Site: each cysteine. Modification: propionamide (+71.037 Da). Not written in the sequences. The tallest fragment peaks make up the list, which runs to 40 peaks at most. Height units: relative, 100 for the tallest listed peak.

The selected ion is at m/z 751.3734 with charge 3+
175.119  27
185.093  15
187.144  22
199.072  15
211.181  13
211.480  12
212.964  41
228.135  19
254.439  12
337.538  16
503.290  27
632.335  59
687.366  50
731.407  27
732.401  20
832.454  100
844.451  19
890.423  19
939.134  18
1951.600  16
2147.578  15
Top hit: SPVTYVDQSSENITVETLNR
Assignment confidence: 90%
Modified residues: none; Monoisotopic mass: 2251.0968 Da; Precursor mass error: +0.7 ppm; Explained intensity: 52%; Bonds covered: 7 of 19; Protein match: Amine oxidase [flavin-containing] A (MAOA, P21398); Protein positions: 242-261
What each peak is: y1 = 175.12, b2 = 185.09, NI internal = 228.14, y4 = 503.29, y5 = 632.34, y6 = 731.41, y7 = 832.45, b8 = 890.42

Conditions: Origin (species): Bos taurus. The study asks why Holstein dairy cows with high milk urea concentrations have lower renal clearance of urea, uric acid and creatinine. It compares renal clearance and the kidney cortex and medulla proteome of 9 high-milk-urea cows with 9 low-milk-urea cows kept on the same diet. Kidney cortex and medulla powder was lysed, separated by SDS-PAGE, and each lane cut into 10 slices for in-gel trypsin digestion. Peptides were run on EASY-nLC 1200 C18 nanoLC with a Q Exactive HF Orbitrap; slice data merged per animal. Conditions of this sample: strain: German Holstein; material: kidney cortex and medulla; medium: total mixed ration, 15% crude protein. Cleavage enzyme: trypsin. Acquisition was done on Q Exactive HF.